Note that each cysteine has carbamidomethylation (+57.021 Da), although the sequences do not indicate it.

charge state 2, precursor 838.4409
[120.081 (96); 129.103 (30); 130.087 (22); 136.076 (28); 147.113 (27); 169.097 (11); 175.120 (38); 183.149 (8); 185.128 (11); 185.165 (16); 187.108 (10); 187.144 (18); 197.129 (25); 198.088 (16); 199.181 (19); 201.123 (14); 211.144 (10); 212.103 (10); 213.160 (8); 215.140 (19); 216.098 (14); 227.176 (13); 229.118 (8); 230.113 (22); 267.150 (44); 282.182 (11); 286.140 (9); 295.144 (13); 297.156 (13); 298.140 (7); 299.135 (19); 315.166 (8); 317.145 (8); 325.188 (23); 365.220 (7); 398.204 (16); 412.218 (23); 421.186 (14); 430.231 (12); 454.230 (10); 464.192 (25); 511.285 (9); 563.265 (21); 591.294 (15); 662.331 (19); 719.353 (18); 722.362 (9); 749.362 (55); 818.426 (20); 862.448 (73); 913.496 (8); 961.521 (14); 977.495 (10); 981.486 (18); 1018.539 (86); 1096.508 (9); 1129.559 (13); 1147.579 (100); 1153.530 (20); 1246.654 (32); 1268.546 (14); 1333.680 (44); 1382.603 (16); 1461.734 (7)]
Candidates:
* ITQSVEGVLSVVREC (99%)
Modified residues: only the fixed ones; Formula: C70H122N20O25S; Explained intensity: 59%; Source protein: Protein sleepless (C15H9.9, Q18032); Measured neutral mass: 1674.867 Da; Termini: one end was not made by the enzyme
Annotation: 169.097 SV-H2O internal, 185.165 VL-CO internal, 187.108 SV internal, 187.144 a2, 197.129 b2-H2O, 198.088 QS-H2O internal, 201.123 LS internal, 212.103 TQ-H2O internal, 213.160 VL internal, 215.140 b2, 216.098 QS internal, 229.118 VE internal, 230.113 TQ internal, 286.140 VEG internal, 297.156 QSV-H2O internal, 299.135 TQS-H2O internal, 315.166 QSV internal, 317.145 TQS internal, 325.188 b3-H2O, 412.218 b4-H2O, 430.231 b4, 464.192 y3, 511.285 b5-H2O, 563.265 y4, 662.331 y5, 722.362 y13-H2O 2+, 749.362 y6, 862.448 y7, 961.521 y8, 1018.539 y9, 1129.559 y10-H2O, 1147.579 y10, 1246.654 y11, 1333.680 y12, 1461.734 y13

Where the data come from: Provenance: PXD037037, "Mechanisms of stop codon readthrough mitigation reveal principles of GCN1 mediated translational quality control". The study's record names Caenorhabditis elegans and Homo sapiens. Digestion enzyme: trypsin. Acquired on Q Exactive HF with HCD.